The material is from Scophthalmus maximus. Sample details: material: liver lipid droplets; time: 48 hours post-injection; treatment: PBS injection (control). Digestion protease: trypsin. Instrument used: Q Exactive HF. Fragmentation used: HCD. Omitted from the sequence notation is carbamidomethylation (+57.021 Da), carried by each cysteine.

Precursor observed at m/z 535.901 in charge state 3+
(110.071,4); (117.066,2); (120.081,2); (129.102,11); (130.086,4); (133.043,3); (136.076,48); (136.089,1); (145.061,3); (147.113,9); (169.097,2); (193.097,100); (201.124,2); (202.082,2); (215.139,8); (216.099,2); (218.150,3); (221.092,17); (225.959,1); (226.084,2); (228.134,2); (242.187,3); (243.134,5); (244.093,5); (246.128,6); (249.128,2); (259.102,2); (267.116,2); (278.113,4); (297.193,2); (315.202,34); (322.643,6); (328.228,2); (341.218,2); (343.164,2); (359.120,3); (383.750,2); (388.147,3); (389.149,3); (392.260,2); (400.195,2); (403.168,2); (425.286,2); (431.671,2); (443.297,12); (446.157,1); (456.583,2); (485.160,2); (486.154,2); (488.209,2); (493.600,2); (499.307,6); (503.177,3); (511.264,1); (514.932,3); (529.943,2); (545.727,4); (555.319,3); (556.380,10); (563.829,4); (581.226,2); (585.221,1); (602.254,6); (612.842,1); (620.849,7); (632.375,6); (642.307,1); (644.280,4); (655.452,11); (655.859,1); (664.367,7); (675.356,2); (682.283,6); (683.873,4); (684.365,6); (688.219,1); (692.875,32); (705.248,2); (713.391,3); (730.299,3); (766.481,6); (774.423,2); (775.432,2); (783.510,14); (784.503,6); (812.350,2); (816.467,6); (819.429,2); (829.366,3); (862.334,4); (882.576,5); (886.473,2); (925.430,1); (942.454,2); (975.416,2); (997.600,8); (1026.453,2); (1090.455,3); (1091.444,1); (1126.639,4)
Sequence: LECIDISGHGDM(+15.99)DK (prob. 0.90)
Mods: oxidation on M12
Formula: C64H104N18O26S2
Calculated monoisotopic mass: 1604.6811 Da
Intensity explained: 14%
Backbone bonds with an ion: 7 of 13
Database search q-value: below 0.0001
Organism: Scophthalmus maximus
Order not shown by the fragments: L1-E2, S7-H9, G10-D13
Assignments: 110.071 (imm H); 129.102 (y1-H2O); 130.086 (y1-NH3); 133.043 (imm C(cam)); 147.113 (y1); 215.139 (a2); 243.134 (b2); 403.168 (b3); 431.671 (y8++); 488.209 (y9++); 545.727 (y10++); 581.226 (y5); 682.283 (y12++); 730.299 (b13++); 862.334 (y8); 975.416 (y9); 1026.453 (y10-CH4SO); 1090.455 (y10)